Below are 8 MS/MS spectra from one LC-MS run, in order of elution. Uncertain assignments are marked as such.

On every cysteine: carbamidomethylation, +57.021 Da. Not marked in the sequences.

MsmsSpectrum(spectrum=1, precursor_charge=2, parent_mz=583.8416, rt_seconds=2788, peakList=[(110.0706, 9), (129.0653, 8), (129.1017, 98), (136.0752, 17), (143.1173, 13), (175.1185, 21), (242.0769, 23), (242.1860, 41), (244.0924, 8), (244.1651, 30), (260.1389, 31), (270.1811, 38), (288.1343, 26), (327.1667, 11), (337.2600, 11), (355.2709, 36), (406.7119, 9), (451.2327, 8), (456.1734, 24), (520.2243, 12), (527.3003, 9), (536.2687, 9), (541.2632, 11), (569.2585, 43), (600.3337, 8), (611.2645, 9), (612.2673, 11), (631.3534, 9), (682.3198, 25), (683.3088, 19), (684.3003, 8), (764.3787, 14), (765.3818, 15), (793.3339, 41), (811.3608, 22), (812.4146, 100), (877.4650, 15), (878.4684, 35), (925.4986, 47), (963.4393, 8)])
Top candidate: IKLPDDQIPK, probability 0.99
Modified residues: none | Calculated monoisotopic mass: 1165.6707 Da | Precursor mass error: -1.7 ppm | Peptide ends: one end was not made by the enzyme
Ions assigned:
* 129.1017 = y1-H2O
* 242.1860 = b2
* 244.1651 = y2
* 337.2600 = b3-H2O
* 355.2709 = b3
* 406.7119 = y7^2+
* 456.1734 = int(PDDQ)
* 527.3003 = y9^2+
* 569.2585 = int(PDDQI)
* 600.3337 = y5
* 812.4146 = y7
* 925.4986 = y8

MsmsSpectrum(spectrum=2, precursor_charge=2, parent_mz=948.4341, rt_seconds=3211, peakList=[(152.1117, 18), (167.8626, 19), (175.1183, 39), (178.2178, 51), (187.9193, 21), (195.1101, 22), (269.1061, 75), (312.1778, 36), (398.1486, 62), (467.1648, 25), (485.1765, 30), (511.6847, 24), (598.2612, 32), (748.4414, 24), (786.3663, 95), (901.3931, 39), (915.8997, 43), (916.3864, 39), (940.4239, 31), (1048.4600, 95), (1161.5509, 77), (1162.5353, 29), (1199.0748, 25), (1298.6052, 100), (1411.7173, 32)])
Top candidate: MHESLHLFN(deam)SICNHR, probability 0.75; else MHESLHLFNSICN(deam)HR, probability 0.20
Too few site-determining ions to place the modification firmly.
Ions assigned, taking the likeliest candidate:
* 175.1183 = y1
* 269.1061 = b2
* 312.1778 = y2
* 398.1486 = b3
* 467.1648 = b4-H2O
* 485.1765 = b4
* 598.2612 = b5
* 786.3663 = y6
* 901.3931 = y7
* 1048.4600 = y8
* 1161.5509 = y9
* 1298.6052 = y10

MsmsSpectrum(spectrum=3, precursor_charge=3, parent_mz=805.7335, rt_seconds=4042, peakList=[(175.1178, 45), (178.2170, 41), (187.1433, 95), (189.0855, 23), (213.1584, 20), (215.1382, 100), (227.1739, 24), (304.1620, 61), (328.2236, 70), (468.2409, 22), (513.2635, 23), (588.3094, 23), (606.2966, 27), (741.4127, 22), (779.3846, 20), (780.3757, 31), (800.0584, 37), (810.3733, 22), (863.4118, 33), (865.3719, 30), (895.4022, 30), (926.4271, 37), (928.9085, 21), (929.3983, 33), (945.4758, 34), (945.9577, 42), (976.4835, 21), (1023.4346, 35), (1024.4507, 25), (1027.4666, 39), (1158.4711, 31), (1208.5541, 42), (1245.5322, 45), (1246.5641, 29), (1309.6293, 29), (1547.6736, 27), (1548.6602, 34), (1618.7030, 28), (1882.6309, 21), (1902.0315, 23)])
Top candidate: TLLLVQQASSQSMTYSEKDER with an M+1 precursor, probability 0.90
Modified residues: none | Calculated monoisotopic mass: 2413.1795 Da
Ions assigned:
* 175.1178 = y1
* 187.1433 = a2
* 213.1584 = int(LV)
* 215.1382 = b2
* 227.1739 = int(LL)
* 304.1620 = y2
* 328.2236 = b3
* 865.3719 = y15-NH3^2+
* 926.4271 = y7
* 928.9085 = y16-H2O^2+
* 929.3983 = y16-NH3^2+
* 1027.4666 = y8
* 1245.5322 = y10
* 1547.6736 = y13
* 1618.7030 = y14

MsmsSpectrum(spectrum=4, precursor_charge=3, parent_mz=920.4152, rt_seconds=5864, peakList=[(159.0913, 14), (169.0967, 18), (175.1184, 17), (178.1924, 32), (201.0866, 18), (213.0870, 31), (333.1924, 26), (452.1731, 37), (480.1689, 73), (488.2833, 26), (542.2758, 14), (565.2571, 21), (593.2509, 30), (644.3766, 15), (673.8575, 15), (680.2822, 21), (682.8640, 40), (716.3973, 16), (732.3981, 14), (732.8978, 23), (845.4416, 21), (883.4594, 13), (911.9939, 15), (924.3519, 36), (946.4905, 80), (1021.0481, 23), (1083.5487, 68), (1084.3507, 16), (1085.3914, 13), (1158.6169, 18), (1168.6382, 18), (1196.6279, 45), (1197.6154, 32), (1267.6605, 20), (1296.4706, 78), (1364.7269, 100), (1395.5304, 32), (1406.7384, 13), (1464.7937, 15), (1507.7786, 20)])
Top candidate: CQ(-nh3)AHLSEDCPDVPALHTELDEAIR, probability 0.70
Ions assigned:
* 169.0967 = int(PA)
* 175.1184 = y1
* 201.0866 = int(EA)
* 213.0870 = int(PD)
* 452.1731 = a4
* 480.1689 = b4
* 488.2833 = y4
* 542.2758 = y9^2+
* 565.2571 = a5
* 593.2509 = b5
* 673.8575 = y12-H2O^2+
* 680.2822 = b6
* 682.8640 = y12^2+
* 716.3973 = y6
* 732.3981 = y13^2+
* 732.8978 = y13^2+ 13C
* 845.4416 = y7
* 924.3519 = b8
* 946.4905 = y8
* 1083.5487 = y9
* 1196.6279 = y10
* 1267.6605 = y11
* 1296.4706 = b11
* 1364.7269 = y12
* 1395.5304 = b12

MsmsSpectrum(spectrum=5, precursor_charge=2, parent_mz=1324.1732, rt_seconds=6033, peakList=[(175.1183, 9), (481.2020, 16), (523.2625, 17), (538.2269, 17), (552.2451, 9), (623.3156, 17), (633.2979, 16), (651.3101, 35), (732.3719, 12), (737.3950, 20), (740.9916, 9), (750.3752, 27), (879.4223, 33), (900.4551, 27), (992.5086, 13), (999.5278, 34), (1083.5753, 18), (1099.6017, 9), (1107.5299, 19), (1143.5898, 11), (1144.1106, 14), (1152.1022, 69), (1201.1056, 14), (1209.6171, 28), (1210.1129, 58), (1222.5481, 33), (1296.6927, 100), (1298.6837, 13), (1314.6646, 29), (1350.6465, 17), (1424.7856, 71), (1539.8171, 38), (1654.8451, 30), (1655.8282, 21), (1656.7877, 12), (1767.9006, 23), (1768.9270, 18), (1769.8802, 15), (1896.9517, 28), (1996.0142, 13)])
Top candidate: VEN(deam)HGLVELDDKPTVVYTISNFR with an M+1 precursor, probability 0.90
Modified residues: deamidation on N3 | Calculated monoisotopic mass: 2645.3337 Da
Ions assigned:
* 175.1183 = y1
* 481.2020 = b4
* 523.2625 = y4
* 538.2269 = b5
* 623.3156 = a6
* 633.2979 = b6-H2O
* 651.3101 = b6
* 732.3719 = b7-H2O
* 737.3950 = y6
* 750.3752 = b7
* 879.4223 = b8
* 900.4551 = y7
* 992.5086 = b9
* 999.5278 = y8
* 1083.5753 = y19^2+
* 1107.5299 = b10
* 1143.5898 = y20-NH3^2+
* 1152.1022 = y20^2+
* 1201.1056 = y21-NH3^2+
* 1209.6171 = y21^2+
* 1210.1129 = y21^2+ 13C
* 1222.5481 = b11
* 1296.6927 = y11
* 1314.6646 = precursor-H2O^2+
* 1350.6465 = b12
* 1424.7856 = y12
* 1539.8171 = y13
* 1654.8451 = y14
* 1767.9006 = y15
* 1896.9517 = y16
* 1996.0142 = y17

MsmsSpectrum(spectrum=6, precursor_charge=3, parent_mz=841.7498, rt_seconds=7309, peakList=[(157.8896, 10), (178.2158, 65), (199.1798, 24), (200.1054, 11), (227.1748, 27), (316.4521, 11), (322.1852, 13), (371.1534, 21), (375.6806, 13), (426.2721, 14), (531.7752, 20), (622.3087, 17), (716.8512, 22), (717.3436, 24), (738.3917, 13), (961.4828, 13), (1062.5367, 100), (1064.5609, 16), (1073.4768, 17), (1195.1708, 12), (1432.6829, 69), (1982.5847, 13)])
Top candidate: LLAQVSMAEFPGTDPETLHYFR with an M+1 precursor, probability 0.90
Modified residues: none | Calculated monoisotopic mass: 2521.2311 Da
Ions assigned:
* 199.1798 = a2
* 227.1748 = b2
* 322.1852 = y2
* 371.1534 = int(PGTD)
* 426.2721 = b4
* 531.7752 = y8^2+
* 622.3087 = y4
* 716.8512 = y12^2+
* 1062.5367 = y8
* 1432.6829 = y12

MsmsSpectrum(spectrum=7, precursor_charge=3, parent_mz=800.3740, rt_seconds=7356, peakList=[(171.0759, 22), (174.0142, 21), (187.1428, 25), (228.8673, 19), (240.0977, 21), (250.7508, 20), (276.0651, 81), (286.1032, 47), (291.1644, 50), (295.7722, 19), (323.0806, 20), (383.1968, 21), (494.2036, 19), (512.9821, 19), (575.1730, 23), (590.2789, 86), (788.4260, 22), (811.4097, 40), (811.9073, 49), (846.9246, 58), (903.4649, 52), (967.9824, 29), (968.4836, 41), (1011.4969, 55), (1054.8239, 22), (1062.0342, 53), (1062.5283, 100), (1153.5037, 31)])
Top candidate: DCTSELALELIDRYEPSDSGK with an M+1 precursor, probability 0.90
Modified residues: only the fixed ones | Calculated monoisotopic mass: 2397.1006 Da
Ions assigned:
* 276.0651 = b2
* 291.1644 = y3
* 575.1730 = b5-H2O
* 590.2789 = y6
* 811.4097 = y14^2+
* 811.9073 = y14^2+ 13C
* 846.9246 = y15^2+
* 903.4649 = y16^2+
* 967.9824 = y17^2+
* 968.4836 = y17^2+ 13C
* 1011.4969 = y18^2+
* 1062.0342 = y19^2+
* 1062.5283 = y19^2+ 13C
* 1153.5037 = y10

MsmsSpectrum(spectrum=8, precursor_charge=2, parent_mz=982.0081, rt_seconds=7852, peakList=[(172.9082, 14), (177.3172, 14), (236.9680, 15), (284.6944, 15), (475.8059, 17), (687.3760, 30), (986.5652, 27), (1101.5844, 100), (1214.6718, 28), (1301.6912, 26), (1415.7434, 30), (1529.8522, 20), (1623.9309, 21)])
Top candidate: AFTDLNSIN(deam)SVLGGGILDR, probability 0.90
Modified residues: deamidation on N9 | Calculated monoisotopic mass: 1962.0058 Da | Precursor mass error: -2.1 ppm
Ions assigned:
* 687.3760 = y7
* 986.5652 = y10
* 1101.5844 = y11
* 1214.6718 = y12
* 1301.6912 = y13
* 1415.7434 = y14

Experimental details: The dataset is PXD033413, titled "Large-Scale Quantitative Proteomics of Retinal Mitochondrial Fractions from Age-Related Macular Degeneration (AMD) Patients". The biological material was derived from Homo sapiens. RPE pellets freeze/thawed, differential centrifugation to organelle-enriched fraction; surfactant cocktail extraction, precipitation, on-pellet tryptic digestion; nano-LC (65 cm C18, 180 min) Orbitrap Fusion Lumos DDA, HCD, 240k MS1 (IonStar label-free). Conditions of this sample: material: retinal pigment epithelium, organelle-enriched fraction; clinical group: early AMD (Minnesota Grading System stage 2). Protease for the digest: trypsin. Mass spectrometer used: Orbitrap Fusion Lumos.